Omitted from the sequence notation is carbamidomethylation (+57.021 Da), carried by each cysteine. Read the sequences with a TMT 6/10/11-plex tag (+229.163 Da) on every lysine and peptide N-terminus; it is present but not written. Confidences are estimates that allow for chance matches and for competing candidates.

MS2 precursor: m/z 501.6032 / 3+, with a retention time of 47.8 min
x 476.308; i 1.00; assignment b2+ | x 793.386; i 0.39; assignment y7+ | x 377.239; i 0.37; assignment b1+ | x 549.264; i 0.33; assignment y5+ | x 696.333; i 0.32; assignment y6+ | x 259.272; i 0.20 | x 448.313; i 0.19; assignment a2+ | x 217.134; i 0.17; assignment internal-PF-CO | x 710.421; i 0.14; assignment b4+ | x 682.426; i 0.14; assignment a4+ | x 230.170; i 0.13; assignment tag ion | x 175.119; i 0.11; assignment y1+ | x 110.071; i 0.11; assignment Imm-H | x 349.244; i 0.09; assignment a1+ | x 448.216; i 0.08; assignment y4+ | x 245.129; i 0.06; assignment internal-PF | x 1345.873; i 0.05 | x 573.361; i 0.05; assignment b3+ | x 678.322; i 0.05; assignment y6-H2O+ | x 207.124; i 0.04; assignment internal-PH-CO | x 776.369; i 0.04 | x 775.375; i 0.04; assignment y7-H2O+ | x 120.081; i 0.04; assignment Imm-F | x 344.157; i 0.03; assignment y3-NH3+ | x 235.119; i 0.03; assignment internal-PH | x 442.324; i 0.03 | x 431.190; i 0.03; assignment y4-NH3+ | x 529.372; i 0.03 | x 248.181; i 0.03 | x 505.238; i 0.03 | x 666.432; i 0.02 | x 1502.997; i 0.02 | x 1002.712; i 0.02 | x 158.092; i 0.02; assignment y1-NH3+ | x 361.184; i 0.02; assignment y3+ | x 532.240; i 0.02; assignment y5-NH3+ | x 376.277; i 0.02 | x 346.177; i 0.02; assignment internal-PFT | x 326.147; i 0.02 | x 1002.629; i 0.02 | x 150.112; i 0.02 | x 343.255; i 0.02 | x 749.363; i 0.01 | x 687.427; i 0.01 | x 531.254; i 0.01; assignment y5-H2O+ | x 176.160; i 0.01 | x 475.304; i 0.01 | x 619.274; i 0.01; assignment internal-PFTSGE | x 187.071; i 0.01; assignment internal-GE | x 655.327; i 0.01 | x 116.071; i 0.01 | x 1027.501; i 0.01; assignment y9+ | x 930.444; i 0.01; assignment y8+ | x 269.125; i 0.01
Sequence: FVPHPFTSGER
P(correct): 99%
Molecular formula: C67[13C]4H104N17[15N]O18
Share of listed intensity explained: 86%
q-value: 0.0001
Protein's organism: Bacillus subtilis
Precursor neutral mass: 1501.788 Da
Order not shown by the fragments: G9-E10

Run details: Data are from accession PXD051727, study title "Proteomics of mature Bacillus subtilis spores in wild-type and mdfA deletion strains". The sample was obtained from Bacillus subtilis PY79. Digestion of the proteins employed trypsin. Instrument used: Orbitrap Fusion.